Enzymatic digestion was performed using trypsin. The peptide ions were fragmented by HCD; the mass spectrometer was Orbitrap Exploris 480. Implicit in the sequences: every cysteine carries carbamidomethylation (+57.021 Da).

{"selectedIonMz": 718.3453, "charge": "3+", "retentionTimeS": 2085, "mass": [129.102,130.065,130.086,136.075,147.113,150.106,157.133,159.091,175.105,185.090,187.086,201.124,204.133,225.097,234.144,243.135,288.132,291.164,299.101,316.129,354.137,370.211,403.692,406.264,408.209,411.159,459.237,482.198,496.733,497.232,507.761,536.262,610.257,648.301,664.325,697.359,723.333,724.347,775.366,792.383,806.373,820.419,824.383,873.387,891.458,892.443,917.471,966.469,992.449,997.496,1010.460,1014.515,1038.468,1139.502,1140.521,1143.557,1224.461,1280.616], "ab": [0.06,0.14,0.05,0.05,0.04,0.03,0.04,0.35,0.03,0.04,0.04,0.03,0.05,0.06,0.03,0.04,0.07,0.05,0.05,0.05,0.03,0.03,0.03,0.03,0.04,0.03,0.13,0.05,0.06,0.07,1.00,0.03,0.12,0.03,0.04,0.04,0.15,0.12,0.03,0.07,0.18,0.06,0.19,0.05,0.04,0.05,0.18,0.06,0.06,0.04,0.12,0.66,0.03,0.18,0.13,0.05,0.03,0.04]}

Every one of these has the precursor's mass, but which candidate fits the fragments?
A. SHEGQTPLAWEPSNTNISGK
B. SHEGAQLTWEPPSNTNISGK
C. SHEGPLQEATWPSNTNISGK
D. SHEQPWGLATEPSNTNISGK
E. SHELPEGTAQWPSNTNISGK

Answer: B

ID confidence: 99%
Peak labels:
y1-18: 129.10
y1-17: 130.09
y1: 147.11
imm(W): 159.09
int. PS: 185.09
int. IS: 201.12
y2: 204.13
b2: 225.10
int. TW: 288.13
y3: 291.16
int. WE: 316.13
b3: 354.14
b8-18^2: 403.69
b4: 411.16
y9^2: 459.24
b5: 482.20
b9-18^2: 496.73
int. PPSNT: 497.23
y10^2: 507.76
b6: 610.26
b7: 723.33
b8-18: 806.37
y8: 820.42
b8: 824.38
y9: 917.47
b9-18: 992.45
y10-17: 997.50
b9: 1010.46
y10: 1014.52
b10: 1139.50
y11: 1143.56